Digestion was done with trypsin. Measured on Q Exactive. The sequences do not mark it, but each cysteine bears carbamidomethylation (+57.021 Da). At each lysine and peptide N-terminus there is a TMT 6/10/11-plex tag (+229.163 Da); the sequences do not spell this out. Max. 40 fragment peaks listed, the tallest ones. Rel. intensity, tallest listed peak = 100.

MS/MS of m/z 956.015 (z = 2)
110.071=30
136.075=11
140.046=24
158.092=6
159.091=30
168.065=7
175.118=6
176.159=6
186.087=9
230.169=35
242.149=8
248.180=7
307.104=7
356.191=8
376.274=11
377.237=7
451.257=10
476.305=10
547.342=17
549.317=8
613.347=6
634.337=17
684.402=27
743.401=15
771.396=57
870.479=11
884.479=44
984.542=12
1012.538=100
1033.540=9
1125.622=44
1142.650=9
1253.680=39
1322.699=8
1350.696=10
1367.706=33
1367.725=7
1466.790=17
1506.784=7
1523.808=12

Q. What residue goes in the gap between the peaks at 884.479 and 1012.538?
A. The distance between the peaks is 128.059, which fits the residue mass of glutamine (Q), 128.059.

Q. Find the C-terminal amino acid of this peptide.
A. Residue: alanine (A).

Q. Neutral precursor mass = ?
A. 1910.015 Da, from (m/z − 1.00728) × 2.

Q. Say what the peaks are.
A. 377.237 b1 +F; 634.337 b3 +QE; 771.396 b4 +H; 884.479 b5 +L; 1012.538 b6 +Q; 1125.622 b7 +L; 1253.680 b8 +Q; 1367.725 b9 +N; 1466.790 b10 +V; 1523.808 b11 +G; 1350.696 b9-NH3; 1506.784 b11-NH3; 743.401 a4; 984.542 a6; 158.092 int. NA-CO; 186.087 int. NA; 242.149 int. LQ; 356.191 int. LQN; 110.071 immonium H; 230.169 tag ion

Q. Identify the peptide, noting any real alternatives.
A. FQEHLQLQNVGINAA
How sure: 99%
Other possibilities: none

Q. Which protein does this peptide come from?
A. Clathrin heavy chain (NEMVEDRAFT_v1g163153, A7RVC0), residues 9 to 23.

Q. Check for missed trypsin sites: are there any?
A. None present.